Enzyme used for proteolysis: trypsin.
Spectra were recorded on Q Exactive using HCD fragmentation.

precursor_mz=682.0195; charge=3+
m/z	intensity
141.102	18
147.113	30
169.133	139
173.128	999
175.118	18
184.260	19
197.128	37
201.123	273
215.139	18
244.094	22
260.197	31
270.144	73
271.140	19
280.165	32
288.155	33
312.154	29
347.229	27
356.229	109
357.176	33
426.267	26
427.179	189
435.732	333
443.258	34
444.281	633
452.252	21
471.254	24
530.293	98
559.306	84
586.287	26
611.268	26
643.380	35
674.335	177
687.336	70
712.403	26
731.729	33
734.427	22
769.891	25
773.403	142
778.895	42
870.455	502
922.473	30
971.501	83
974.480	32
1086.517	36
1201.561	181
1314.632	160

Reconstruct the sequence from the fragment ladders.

The precursor ion (m/z 682.0195, charge 3+) has a neutral mass of 2043.037 Da.

In the y series, reading runs from the C-terminus and begins at water plus a proton (19.018):
y1 147.113: +128.095 = K
y2 260.197: +113.084 = L/I
y3 347.229: +87.032 = S
y4 444.281: +97.052 = P
y5 559.306: +115.025 = D
y6 674.335: +115.029 = D
y7 773.403: +99.068 = V
y8 870.455: +97.052 = P
y9 971.501: +101.046 = T
y11 1201.561: +230.060 = perhaps D + D
y12 1314.632: +113.071 = L/I
Remainder from the last y ion to MH+: 729.41 = a stretch of undetermined residues

Reading from the N-terminal end, the b series starts at a proton (1.007):
b2 201.123: +200.116 = a gap that could be L/I + S, or T + V
b3 288.155: +87.032 = S

b 288.155 plus y 1314.632 differs from the neutral mass plus two protons by 442.26 = a stretch of undetermined residues

Sequence with mass gaps: [200.116]S[442.26]L[230.060]TPVDDPSLK. Any L could be I.

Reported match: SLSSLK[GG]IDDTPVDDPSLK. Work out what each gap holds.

200.116: SL, 200.116 by calculation
442.26: SLK[GG], 442.254 by calculation
230.060: DD, 230.054 by calculation
Whole peptide: calculated 2043.037 Da, measured 2043.037.

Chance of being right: 99%
Annotation: y1 = 147.113, y2 = 260.197, y3 = 347.229, y4 = 444.281, y5 = 559.306, y6 = 674.335, y7 = 773.403, y8 = 870.455, y8 2+ = 435.732, y9 = 971.501, y11 = 1201.561, y12 = 1314.632, y13 2+ = 778.895, y16 2+ = 922.473, b2 = 201.123, b3 = 288.155, y4-H2O = 426.267, y13-H2O 2+ = 769.891, b3-H2O = 270.144, b4-H2O = 357.176, b6-H2O = 712.403, b8-NH3 2+ = 471.254, a2 = 173.128, int. PV-CO = 169.133, int. PV = 197.128, int. PVD = 312.154, int. LK[GG] = 356.229, int. PVDD = 427.179, int. SLK[GG] = 443.258, int. SSLK[GG] = 530.293, int. PVDDPS = 611.268